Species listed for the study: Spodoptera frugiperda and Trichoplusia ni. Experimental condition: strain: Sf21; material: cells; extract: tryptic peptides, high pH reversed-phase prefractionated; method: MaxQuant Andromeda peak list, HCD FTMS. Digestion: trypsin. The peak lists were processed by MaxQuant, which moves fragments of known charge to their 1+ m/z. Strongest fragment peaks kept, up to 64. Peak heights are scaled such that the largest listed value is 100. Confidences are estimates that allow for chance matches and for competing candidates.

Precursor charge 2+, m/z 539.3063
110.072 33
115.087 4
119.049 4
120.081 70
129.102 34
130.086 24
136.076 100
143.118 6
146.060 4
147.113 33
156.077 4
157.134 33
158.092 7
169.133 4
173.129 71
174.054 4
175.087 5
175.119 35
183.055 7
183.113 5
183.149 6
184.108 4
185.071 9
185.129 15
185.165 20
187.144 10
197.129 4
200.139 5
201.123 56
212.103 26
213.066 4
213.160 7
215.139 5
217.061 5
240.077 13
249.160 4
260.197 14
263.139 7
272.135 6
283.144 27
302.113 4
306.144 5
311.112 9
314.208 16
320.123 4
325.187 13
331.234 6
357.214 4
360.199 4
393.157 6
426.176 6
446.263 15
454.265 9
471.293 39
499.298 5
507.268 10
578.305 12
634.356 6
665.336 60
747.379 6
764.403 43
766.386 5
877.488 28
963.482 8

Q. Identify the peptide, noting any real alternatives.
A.
- SIIVSAFANR	99%

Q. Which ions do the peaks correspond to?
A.
175.119: y(1)
360.199: y(3)
507.268: y(4)
578.305: y(5)
665.336: y(6)
764.403: y(7)
877.488: y(8)
201.123: b(2)
314.208: b(3)
158.092: y(1)-NH3
272.135: y(2)-NH3
747.379: y(7)-NH3
183.113: b(2)-H2O
173.129: a(2)
185.165: IV-CO internal
213.160: IV internal
306.144: SAF internal
120.081: immonium F

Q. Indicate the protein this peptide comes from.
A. Carboxylic ester hydrolase (SFRICE041867.2, A0A2H1V316, Spodoptera frugiperda), residues 275 to 284; it is shared, with other genes numbering 2.

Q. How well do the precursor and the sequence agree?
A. The calculated m/z is 539.3062, so the error is +0.2 ppm.